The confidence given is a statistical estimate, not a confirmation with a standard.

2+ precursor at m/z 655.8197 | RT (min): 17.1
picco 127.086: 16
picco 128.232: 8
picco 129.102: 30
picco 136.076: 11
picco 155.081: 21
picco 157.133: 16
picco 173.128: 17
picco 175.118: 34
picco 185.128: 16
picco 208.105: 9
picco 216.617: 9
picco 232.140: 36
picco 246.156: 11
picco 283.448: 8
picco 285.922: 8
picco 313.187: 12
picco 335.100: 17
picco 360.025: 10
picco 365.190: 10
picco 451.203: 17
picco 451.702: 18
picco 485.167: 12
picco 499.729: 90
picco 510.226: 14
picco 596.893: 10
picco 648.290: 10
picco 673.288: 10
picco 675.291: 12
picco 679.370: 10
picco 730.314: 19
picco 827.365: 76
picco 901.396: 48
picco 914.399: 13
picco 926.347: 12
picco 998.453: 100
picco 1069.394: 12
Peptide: LAQPPEGNEEAR
Estimated probability: 90%
PTMs: none
Formula: C54H87N17O21
Precursor error: -1.1 ppm
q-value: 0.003
Stretches of unproven order: L1-A2, P5-E10
Explained peaks:
| m/z | ion |
|---|---|
| 157.13 | a2+ |
| 175.12 | y1+ |
| 185.13 | b2+ |
| 246.16 | y2+ |
| 313.19 | b3+ |
| 451.20 | y8++ |
| 451.70 | y8++ isotope |
| 499.73 | y9++ |
| 901.40 | y8+ |
| 998.45 | y9+ |

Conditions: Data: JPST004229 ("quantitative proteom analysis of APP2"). The sample was obtained from Arabidopsis thaliana. Peptides were generated by digestion with trypsin. Instrument = Orbitrap Exploris 480; fragmentation = HCD.